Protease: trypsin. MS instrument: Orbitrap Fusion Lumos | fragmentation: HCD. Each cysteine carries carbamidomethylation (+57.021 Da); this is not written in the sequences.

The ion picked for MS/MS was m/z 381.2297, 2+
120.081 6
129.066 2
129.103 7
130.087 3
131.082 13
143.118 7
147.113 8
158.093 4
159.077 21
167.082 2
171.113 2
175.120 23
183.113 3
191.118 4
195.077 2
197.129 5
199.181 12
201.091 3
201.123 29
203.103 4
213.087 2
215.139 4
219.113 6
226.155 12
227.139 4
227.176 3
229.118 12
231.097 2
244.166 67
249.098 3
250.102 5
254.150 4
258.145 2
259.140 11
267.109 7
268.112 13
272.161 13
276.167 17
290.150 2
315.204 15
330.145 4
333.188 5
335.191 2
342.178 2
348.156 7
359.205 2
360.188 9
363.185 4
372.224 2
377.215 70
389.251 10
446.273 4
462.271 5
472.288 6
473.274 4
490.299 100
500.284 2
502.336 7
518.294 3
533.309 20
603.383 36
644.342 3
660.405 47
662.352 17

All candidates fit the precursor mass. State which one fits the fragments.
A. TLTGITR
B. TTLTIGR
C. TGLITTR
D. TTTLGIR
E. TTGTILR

C; TGLITTR. Compare the matched b and y ions: 6 for A, 4 for B, 8 for C, 3 for D and 4 for E.

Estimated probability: 99%
Annotation:
a2	131.082
int. GL-CO	143.118
y1-NH3	158.093
b2	159.077
int. GL	171.113
y1	175.120
int. IT-H2O	197.129
int. LI-CO	199.181
int. TT	203.103
int. IT	215.139
int. LI	227.176
a3	244.166
b3-H2O	254.150
y2-NH3	259.140
b3	272.161
y2	276.167
y3-H2O	359.205
y3-NH3	360.188
parent-H2O++	372.224
y3	377.215
y4-H2O	472.288
y4-NH3	473.274
y4	490.299
y5	603.383
y6	660.405
Another precursor seems to contribute: VEAFAPK [z=2] - y1 147.113, b2 229.118, y3 315.204, y4 462.271, y5 533.309, y6 662.352